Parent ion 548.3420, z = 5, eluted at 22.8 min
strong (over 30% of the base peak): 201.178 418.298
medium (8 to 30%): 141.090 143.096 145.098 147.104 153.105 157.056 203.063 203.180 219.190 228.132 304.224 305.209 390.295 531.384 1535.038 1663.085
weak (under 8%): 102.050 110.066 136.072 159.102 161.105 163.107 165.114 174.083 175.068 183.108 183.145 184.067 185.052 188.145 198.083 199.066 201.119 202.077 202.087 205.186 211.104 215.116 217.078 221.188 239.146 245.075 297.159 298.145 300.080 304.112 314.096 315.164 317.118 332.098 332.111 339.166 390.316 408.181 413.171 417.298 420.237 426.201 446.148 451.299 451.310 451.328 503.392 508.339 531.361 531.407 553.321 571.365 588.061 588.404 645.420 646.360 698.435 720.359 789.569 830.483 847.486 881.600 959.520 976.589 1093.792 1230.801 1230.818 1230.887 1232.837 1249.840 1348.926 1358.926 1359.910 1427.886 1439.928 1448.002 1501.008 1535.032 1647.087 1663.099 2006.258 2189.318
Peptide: [iTRAQ8plex]-IINSDEVQSVVRPIK[iTRAQ8plex]K[iTRAQ8plex]
Probability: 0.99
Other possibilities: nothing close
PTMs: an iTRAQ 8-plex tag on the N-terminus, an iTRAQ 8-plex tag on K15 and an iTRAQ 8-plex tag on K16
Formula: C101[13C]21H213N32[15N]3O34
Monoisotopic mass: 2736.6630 Da
Share of listed intensity explained: 30%
Bond coverage: 12 of 15
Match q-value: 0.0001
Measured neutral mass: 2736.674 Da
Peak labels:
451.310 y1
1249.840 y5
417.298 y5^3
1348.926 y6
1448.002 y7
1535.032 y8
1663.085 y9
588.061 y10^3
2006.258 y12
698.435 y13^3
418.298 b1
531.384 b2
645.420 b3
847.486 b5
1232.837 y5-NH3
2189.318 y14-H2O
390.295 a1
503.392 a2
332.111 internal-SDE

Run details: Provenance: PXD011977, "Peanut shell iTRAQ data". Material from Arachis hypogaea was analysed. Experimental condition: run type: fraction series; material: shell; extract: high-pH reversed-phase peptide fraction; itraq channels: mixed treatment conditions. Proteolytic enzyme: trypsin. The mass spectrometer was TripleTOF 5600.